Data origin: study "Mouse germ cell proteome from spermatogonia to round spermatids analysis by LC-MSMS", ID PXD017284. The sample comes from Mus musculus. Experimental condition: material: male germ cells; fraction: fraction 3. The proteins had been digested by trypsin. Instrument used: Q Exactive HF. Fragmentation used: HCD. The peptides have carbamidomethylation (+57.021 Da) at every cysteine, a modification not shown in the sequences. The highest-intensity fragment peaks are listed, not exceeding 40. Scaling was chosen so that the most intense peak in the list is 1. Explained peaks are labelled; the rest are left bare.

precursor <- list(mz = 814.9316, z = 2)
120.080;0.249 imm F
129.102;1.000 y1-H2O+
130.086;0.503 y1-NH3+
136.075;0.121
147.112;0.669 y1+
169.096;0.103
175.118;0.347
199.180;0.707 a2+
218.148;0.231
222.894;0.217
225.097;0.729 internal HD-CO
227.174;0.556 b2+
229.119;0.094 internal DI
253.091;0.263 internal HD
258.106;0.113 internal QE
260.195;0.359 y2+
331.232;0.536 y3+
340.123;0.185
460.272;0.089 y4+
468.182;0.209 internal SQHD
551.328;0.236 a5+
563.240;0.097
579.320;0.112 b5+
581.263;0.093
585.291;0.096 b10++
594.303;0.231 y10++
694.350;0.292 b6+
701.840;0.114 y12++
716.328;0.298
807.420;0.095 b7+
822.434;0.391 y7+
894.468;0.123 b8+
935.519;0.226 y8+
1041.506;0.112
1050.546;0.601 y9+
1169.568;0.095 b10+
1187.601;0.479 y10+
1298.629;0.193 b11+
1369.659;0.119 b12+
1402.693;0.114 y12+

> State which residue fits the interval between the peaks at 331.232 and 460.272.
The peaks are 129.040 apart, matching glutamate (E) with residue mass 129.043.

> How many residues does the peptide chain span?
The peptide is 14 residues long.

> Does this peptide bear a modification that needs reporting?
The answer is no.

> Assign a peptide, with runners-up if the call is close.
LLSQHDISFQEALK (very high, 99%)

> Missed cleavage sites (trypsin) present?
No, none.

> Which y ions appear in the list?
y1, y2, y3, y4, y7, y8, y9, y10 and y12.

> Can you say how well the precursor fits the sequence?
The calculated m/z comes out at 814.9358, for an error of -5.1 ppm.

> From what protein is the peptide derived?
2',5'-phosphodiesterase 12 (Pde12, Q3TIU4), residues 392 to 405.